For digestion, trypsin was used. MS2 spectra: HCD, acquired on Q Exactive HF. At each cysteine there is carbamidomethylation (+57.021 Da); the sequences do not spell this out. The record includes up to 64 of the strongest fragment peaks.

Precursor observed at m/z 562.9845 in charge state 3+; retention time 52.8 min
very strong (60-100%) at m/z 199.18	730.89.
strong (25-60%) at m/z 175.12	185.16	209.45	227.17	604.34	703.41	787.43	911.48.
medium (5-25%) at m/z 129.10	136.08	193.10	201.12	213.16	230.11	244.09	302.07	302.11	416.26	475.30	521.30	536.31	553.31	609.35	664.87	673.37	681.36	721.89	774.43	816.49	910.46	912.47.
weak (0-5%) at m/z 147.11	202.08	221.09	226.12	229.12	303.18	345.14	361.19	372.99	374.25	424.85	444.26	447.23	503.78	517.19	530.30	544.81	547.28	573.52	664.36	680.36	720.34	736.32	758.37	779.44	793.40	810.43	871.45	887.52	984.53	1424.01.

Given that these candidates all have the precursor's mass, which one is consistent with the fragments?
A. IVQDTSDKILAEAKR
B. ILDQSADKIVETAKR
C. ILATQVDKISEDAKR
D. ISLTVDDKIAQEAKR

Pick B, ILDQSADKIVETAKR. Matched b and y ions: 4 for A, 14 for B, 5 for C and 4 for D.

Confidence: 99%
Ions assigned: 175.12 y1 | 374.25 y3 | 475.30 y4 | 604.34 y5 | 703.41 y6 | 816.49 y7 | 530.30 y9^2 | 609.35 y11^2 | 673.37 y12^2 | 730.89 y13^2 | 787.43 y14^2 | 227.17 b2 | 871.45 b8 | 984.53 b9 | 521.30 y9-H2O^2 | 664.36 y12-H2O^2 | 664.87 y12-NH3^2 | 721.89 y13-H2O^2 | 199.18 a2 | 185.16 internal IV-CO | 201.12 internal LD-CO | 213.16 internal IV | 229.12 internal LD | 244.09 internal DQ